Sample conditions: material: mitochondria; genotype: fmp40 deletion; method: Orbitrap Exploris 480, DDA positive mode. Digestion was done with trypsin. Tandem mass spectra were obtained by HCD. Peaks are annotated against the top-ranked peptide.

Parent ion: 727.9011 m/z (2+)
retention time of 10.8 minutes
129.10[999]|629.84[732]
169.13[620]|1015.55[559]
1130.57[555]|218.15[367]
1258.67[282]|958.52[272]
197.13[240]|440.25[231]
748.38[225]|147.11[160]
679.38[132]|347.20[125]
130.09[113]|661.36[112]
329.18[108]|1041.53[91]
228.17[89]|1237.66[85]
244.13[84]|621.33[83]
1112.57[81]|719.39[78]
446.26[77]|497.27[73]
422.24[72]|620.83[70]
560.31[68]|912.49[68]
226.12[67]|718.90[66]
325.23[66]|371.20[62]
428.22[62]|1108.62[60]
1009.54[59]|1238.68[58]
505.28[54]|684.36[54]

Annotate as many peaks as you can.
y1-H2O (129.10), y1-NH3 (130.09), y1 (147.11), a2 (169.13), b2 (197.13), y2 (218.15), int. VK (228.17), int. KD (244.13), b3 (325.23), y3-H2O (329.18), y3 (347.20), b4-H2O (422.24), b4 (440.25), y4 (446.26), b5 (497.27), b10 2+ (505.28), y5 (560.31), y12-H2O 2+ (620.83), y12-NH3 2+ (621.33), y12 2+ (629.84), y6 (661.36), y13 2+ (679.38), precursor-H2O 2+ (718.90), precursor-NH3 2+ (719.39), y7 (748.38), y9 (958.52), b10 (1009.54), y10 (1015.55), b11 (1108.62), y11-H2O (1112.57), y11 (1130.57), b12 (1237.66), y12 (1258.67)

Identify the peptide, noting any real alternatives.
PVKDGPLSTNVEAK
Reliability: 0.99

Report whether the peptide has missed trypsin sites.
1, C-terminal to K3.

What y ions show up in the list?
y1, y2, y3, y4, y5, y6, y7, y9, y10, y11, y12 and y13.

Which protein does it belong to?
Non-selective voltage-gated ion channel 1 (POR1, P04840), residues 48 to 61.